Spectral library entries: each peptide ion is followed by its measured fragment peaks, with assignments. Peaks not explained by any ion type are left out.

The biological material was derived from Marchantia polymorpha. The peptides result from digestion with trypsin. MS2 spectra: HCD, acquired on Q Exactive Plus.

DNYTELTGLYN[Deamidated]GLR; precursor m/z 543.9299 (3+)
102.06 7 imm. E
112.09 6 imm. R-NH3
136.08 100 imm. Y
143.12 17 int. GL-CO
158.09 7 y1-NH3
159.08 8 int. TG
171.11 5 int. GL
175.12 46 y1
187.14 5 int. LT-CO
197.13 12 int. LT-H2O
202.08 6 a2
212.07 6 b2-H2O
213.05 5 b2-NH3
213.09 14 int. TE-H2O
215.14 6 int. LT
230.08 28 b2
231.10 8 int. TE
271.18 5 y2-NH3
312.16 17 y5++
345.22 53 y3
393.14 8 b3
443.22 10 y4-NH3
460.25 94 y4
476.17 6 b4-H2O
605.22 9 b5-H2O
623.31 93 y5
736.39 11 y6
793.42 30 y7
Conf.: very high, 99%

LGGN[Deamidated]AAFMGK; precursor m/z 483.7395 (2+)
120.08 34 imm. F
129.10 43 y1-H2O
130.09 17 y1-NH3
143.12 26 a2
147.11 27 y1
171.11 47 b2
186.12 9 y2-H2O
200.14 6 a3
204.13 20 y2
228.13 9 b3
290.15 7 int. AAF
335.17 32 y3
553.28 24 y5
624.31 25 y6
739.35 17 y7
796.36 37 y8
853.39 100 y9
Conf.: very high, 99%

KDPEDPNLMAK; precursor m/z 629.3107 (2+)
101.11 7 a1
104.05 9 imm. M
129.10 100 y1-H2O
130.09 9 y1-NH3
147.11 20 y1
212.10 3 int. PN
218.15 18 y2
226.12 33 b2-H2O
227.10 22 b2-NH3
244.13 37 b2
325.19 6 int. PNL
342.13 14 int. DPE
349.19 12 y3
457.16 5 int. DPED
462.27 5 y4
507.75 57 y9++
527.26 5 int. PNLMA
565.26 4 y10++
585.25 15 b5
620.79 12 prec-NH3++
666.31 8 int. PEDPNL
673.37 64 y6
768.35 5 a7
788.40 20 y7
796.34 9 b7
909.42 9 b8
917.43 4 y8
1014.49 84 y9
1040.46 7 b9
1111.51 4 b10
1129.52 22 y10
Conf.: very high, 99%

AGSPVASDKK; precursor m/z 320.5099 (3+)
101.07 23 a2
117.07 11 int. GS-CO
129.07 39 b2
129.10 91 y1-H2O
129.59 9 y2-NH3++
130.09 21 y1-NH3
138.11 7 y2++
145.06 14 int. GS
147.11 31 y1
157.10 19 int. SP-CO
169.13 77 int. PV-CO
185.09 15 int. SP
197.13 35 int. PV
198.09 6 b3-H2O
216.10 10 b3
239.14 7 y4++
244.13 17 int. DK
248.81 10 y7+++
257.20 9 y2-H2O
268.17 7 int. PVA
275.21 68 y2
295.14 9 b4-H2O
331.16 6 int. SDK
355.20 6 int. SPVA
363.71 9 y7-H2O++
372.72 84 y7++
390.23 8 y3
394.21 9 b5-H2O
402.20 8 int. ASDK
412.22 7 b5
416.23 7 y8++
435.74 19 y9-H2O++
470.23 21 int. PVASD
477.27 27 y4
530.29 12 y5-H2O
548.30 100 y5
647.37 39 y6
744.43 21 y7
Conf.: very high, 99%